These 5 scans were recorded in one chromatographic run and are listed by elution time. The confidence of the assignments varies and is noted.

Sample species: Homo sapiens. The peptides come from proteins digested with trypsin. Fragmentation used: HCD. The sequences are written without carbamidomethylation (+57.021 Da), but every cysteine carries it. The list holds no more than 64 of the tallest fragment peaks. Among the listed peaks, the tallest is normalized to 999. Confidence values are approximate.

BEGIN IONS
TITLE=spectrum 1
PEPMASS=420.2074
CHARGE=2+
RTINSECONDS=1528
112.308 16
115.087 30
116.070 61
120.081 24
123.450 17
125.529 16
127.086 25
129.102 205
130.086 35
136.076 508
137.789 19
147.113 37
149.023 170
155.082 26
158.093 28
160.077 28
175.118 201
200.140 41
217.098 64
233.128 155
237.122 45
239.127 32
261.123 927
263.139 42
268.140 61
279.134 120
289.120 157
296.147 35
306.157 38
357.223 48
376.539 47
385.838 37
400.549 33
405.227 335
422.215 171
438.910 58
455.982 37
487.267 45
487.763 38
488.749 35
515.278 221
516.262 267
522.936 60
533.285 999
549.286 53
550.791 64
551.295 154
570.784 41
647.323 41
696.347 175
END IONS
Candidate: [Acetyl]-TYQVMR (confident)
Intensity explained: 47%
Observed mass: 838.400 Da
Annotated peaks: y1 at 175.118, y2 at 306.157, y3 at 405.227, y4 at 533.285, y5 at 696.347, y1-NH3 at 158.093, y4-NH3 at 516.262, b2-H2O at 289.120, a1 at 116.070, a2 at 279.134, Imm-Y at 136.076

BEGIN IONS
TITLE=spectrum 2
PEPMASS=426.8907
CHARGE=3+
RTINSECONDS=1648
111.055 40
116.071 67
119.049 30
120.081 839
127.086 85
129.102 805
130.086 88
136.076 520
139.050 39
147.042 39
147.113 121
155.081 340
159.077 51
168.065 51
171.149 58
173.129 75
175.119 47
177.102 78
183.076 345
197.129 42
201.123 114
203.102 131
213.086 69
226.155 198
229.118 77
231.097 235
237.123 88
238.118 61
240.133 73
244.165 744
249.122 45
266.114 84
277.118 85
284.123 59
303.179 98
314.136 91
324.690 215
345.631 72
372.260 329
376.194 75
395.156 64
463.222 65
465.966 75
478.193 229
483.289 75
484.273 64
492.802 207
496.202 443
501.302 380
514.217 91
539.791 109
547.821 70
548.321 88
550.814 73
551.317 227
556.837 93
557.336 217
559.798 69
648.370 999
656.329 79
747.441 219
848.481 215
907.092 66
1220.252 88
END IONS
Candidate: [Acetyl]-TGTETVFEKPK (confident)
Intensity explained: 61%
Observed mass: 1277.650 Da
Annotated peaks: y1 at 147.113, y2 at 244.165, y3 at 372.260, y4 at 501.302, y5 at 648.370, y5^2 at 324.690, y6 at 747.441, y7 at 848.481, y9^2 at 539.791, y1-H2O at 129.102, y1-NH3 at 130.086, y2-H2O at 226.155, y4-H2O at 483.289, y4-NH3 at 484.273, b2-H2O at 183.076, b3-H2O at 284.123, b5-H2O at 514.217, a1 at 116.071, internal GT at 159.077, internal TV-CO at 173.129, internal TV at 201.123, internal TE-CO at 203.102, internal TE-H2O at 213.086, internal TE at 231.097, internal FE-CO at 249.122, internal FE at 277.118, Imm-F at 120.081

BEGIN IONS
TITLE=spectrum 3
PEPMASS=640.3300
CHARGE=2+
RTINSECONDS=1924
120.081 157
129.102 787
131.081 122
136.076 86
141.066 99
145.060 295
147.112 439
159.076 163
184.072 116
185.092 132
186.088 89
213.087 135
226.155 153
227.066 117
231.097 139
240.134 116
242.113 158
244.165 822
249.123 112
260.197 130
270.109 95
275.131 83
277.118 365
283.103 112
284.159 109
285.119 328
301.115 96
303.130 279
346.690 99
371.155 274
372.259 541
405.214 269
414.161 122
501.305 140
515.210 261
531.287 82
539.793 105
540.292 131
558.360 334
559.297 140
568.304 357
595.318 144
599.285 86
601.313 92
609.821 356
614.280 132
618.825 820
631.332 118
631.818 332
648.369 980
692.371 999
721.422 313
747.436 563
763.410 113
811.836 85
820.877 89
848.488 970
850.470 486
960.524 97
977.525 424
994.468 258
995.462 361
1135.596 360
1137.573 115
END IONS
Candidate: [Carbamyl]-TGTETVFEKPK (confident)
Intensity explained: 63%
Observed mass: 1278.645 Da
Annotated peaks: y1 at 147.112, y2 at 244.165, y3 at 372.259, y4 at 501.305, y5 at 648.369, y6 at 747.436, y7 at 848.488, y8 at 977.525, y9^2 at 539.793, y10 at 1135.596, y10^2 at 568.304, b1 at 145.060, b3 at 303.130, y1-H2O at 129.102, y2-H2O at 226.155, y9-NH3^2 at 531.287, y10-H2O^2 at 559.297, b2-H2O at 184.072, b3-H2O at 285.119, b4-H2O at 414.161, b5-H2O at 515.210, b6-H2O at 614.280, a3 at 275.131, parent-H2O^2 at 631.332, parent-NH3^2 at 631.818, internal GT-CO at 131.081, internal GT-H2O at 141.066, internal GT at 159.076, internal TE-H2O at 213.087, internal TE at 231.097, internal FE-CO at 249.123, internal FE at 277.118, internal FEK at 405.214, Imm-F at 120.081, y9^2 iso1 at 540.292

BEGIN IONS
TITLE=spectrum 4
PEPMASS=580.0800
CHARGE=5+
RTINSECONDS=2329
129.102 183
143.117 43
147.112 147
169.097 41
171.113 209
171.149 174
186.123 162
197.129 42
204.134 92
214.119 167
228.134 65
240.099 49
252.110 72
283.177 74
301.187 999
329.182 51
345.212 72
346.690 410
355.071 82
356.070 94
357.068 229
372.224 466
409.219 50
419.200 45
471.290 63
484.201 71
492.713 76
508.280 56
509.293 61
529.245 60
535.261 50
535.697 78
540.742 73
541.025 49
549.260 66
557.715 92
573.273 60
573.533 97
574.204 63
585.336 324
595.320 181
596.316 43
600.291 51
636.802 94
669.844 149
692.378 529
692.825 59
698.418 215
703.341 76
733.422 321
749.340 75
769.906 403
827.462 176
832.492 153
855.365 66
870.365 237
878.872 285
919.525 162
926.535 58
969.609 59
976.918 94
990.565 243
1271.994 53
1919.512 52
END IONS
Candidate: NHKEEMSQLTGQNSGDVN[Deamidated]VEINVAPGK (leaning) or NHKEEMSQLTGQNSGDVNVEINVAPGK at M+1 (doubtful)
Observed mass: 2895.364 Da
Annotated peaks, assuming the first: y1 at 147.112, y2 at 204.134, y3 at 301.187, y4 at 372.224, y5 at 471.290, y6 at 585.336, y7 at 698.418, y8 at 827.462, y9 at 926.535, b2 at 252.110, b8^2 at 492.713, b9^2 at 549.260, b11^3 at 419.200, b13^2 at 749.340, b16^2 at 878.872, y1-H2O at 129.102, y2-H2O at 186.123, y3-H2O at 283.177, b8-NH3^2 at 484.201, b9-NH3^2 at 540.742, b16-NH3^2 at 870.365, b18-H2O^2 at 976.918, internal SQL at 329.182

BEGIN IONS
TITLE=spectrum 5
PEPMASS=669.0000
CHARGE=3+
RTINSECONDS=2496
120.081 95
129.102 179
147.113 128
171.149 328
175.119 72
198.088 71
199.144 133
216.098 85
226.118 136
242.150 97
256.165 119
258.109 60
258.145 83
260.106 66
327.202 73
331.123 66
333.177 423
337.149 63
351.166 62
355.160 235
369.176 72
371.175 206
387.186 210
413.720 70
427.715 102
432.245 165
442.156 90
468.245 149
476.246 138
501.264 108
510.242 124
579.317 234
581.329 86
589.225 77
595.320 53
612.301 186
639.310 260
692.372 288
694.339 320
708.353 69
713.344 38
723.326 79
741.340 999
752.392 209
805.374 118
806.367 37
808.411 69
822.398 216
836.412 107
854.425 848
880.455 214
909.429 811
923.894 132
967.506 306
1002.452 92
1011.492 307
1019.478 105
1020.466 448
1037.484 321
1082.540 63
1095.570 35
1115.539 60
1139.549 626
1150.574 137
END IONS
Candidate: KEEPQELLQSQDFVGEK at M+1 (fairly confident)
Intensity explained: 68%
Observed mass: 2003.978 Da (M+1 peak)
Annotated peaks: y1 at 147.113, y3 at 333.177, y4 at 432.245, y5 at 579.317, y6 at 694.339, y7 at 822.398, y8 at 909.429, y9 at 1037.484, y10 at 1150.574, b2 at 258.145, b3 at 387.186, b5 at 612.301, b6 at 741.340, b6^2 at 371.175, b7 at 854.425, b7^2 at 427.715, b8 at 967.506, b9 at 1095.570, b12^2 at 713.344, b14^2 at 836.412, y1-H2O at 129.102, y7-NH3 at 805.374, y9-H2O at 1019.478, y9-NH3 at 1020.466, y9-H2O^2 at 510.242, b3-H2O at 369.176, b6-H2O at 723.326, internal QS-H2O at 198.088, internal QS at 216.098, internal PQ at 226.118, internal LQ at 242.150, internal QE at 258.109, internal SQD at 331.123, internal EPQ-H2O at 337.149, internal EPQ at 355.160, internal PQEL at 468.245, internal PQELL at 581.329, Imm-F at 120.081